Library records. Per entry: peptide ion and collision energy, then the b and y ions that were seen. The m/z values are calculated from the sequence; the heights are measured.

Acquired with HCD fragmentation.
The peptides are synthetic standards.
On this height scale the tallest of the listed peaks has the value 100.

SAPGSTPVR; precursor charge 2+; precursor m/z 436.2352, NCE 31
[159.076:7] b2
[175.119:7] y1
[357.201:100] y7(2+)
[371.240:15] y3
[472.288:6] y4
[559.320:25] y5
[616.341:74] y6
[713.394:26] y7

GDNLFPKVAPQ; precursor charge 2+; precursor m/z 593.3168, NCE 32
[147.076:35] y1
[173.056:7] b2
[244.129:100] y2
[287.099:40] b3
[315.166:17] y3
[400.183:21] b4
[542.330:5] y5
[547.251:10] b5
[639.382:85] y6
[786.451:32] y7
[871.467:8] b8
[942.504:15] b9

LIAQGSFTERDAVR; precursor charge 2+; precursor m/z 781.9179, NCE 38
[175.119:93] y1
[227.175:73] b2
[274.187:5] y2
[298.213:15] b3
[345.224:100] y3
[423.725:2] y7(2+)
[460.251:17] y4
[497.259:7] y8(2+)
[569.286:10] y10(2+)
[616.353:7] y5
[633.315:7] y11(2+)
[668.834:37] y12(2+)
[725.376:20] y13(2+)
[1080.543:5] y9
[1137.565:10] y10
[1218.611:44] b11
[1265.623:5] y11
[1289.648:10] b12
[1336.660:7] y12
[1388.717:12] b13

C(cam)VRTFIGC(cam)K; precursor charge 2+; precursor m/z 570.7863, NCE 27
[147.113:99] y1
[260.106:5] b2
[307.143:53] y2
[364.165:98] y3
[389.207:8] b6(2+)
[416.207:9] b3
[477.249:21] y4
[490.771:8] y8(2+)
[517.255:11] b4
[624.317:11] y5
[664.324:36] b5
[725.365:17] y6
[777.408:100] b6
[834.429:86] b7
[994.460:75] b8

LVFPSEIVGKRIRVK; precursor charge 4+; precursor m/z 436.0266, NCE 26
[147.113:3] y1
[213.160:16] b2
[356.917:2] y9(3+)
[360.228:3] b3
[428.796:7] y7(2+)
[428.942:2] y11(3+)
[461.293:91] y12(3+)
[478.330:16] y8(2+)
[510.316:100] y13(3+)
[534.872:14] y9(2+)
[543.338:3] y14(3+)
[599.393:11] y10(2+)
[642.909:38] y11(2+)
[673.356:2] b6
[691.436:45] y12(2+)

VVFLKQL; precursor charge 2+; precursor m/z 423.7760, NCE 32
[132.102:13] y1
[199.144:75] b2
[260.160:43] y2
[346.213:12] b3
[388.255:100] y3
[501.340:21] y4
[648.408:50] y5
[715.450:4] b6
[747.476:6] y6

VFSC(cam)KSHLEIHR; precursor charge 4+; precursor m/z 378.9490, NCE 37
[156.593:4] y2(2+)
[175.119:100] y1
[213.135:3] y3(2+)
[312.178:30] y2
[402.727:18] y6(2+)
[425.262:50] y3
[446.243:10] y7(2+)
[510.291:8] y8(2+)
[554.305:73] y4
[590.306:5] y9(2+)
[633.822:6] y10(2+)
[667.389:72] y5
[804.448:35] y6
[891.480:52] y7
[1019.574:4] y8

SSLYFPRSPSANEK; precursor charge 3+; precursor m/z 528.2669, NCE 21
[175.071:15] b2
[288.155:7] b3
[451.219:4] b4
[493.257:22] y9(2+)
[566.791:46] y10(2+)
[598.287:1] b5
[648.323:100] y11(2+)
[704.865:65] y12(2+)
[748.381:9] y13(2+)